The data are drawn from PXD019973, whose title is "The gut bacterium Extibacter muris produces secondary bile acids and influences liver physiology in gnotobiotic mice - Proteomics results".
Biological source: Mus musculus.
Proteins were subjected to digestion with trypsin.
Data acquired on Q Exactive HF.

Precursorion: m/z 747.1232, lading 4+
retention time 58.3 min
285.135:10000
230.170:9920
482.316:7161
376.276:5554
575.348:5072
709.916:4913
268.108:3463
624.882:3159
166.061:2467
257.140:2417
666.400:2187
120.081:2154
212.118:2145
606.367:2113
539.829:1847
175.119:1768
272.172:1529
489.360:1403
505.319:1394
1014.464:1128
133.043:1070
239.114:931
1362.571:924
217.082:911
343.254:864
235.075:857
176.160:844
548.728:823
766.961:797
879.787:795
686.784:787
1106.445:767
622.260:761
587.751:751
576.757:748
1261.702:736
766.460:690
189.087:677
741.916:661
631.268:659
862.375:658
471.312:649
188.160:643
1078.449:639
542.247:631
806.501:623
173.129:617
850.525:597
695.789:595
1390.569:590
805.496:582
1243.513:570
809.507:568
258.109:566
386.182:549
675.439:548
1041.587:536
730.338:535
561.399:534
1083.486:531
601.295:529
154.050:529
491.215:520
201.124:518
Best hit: FHTVRDEEC[Carbamidomethyl]SELSM[Oxidation]VADK[TMT6plex]TEK[TMT6plex]
Estimated confidence: 99%
Molecular formula: C120[13C]8H207N31[15N]2O44S2
Calculated mass: 2984.4625 Da
Intensity explained: 68%
Cleavages seen: 14 of 20
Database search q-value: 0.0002
Neutral mass: 2984.464 Da
Residues whose order the peaks leave open: F1-H2, V4-E8, S13-M14
Marked peaks:
* 120.081 = imm(F)
* 133.043 = imm(C(cam))
* 173.129 = internal TV-CO
* 189.087 = internal SE-CO
* 201.124 = internal TV
* 217.082 = internal SE
* 230.170 = tag ion
* 235.075 = internal SM[Oxidation]
* 239.114 = internal HT
* 257.140 = a2
* 285.135 = b2
* 376.276 = y1
* 386.182 = b3
* 482.316 = y4++
* 505.319 = y2
* 539.829 = y5++
* 575.348 = y6++
* 587.751 = b9++
* 606.367 = y3
* 622.260 = b10-H2O++
* 624.882 = y7++
* 631.268 = b10++
* 686.784 = b11-H2O++
* 695.789 = b11++
* 709.916 = y9-CH4SO++
* 741.916 = y9++
* 1014.464 = b8
* 1243.513 = b10-H2O
* 1362.571 = a11
* 1390.569 = b11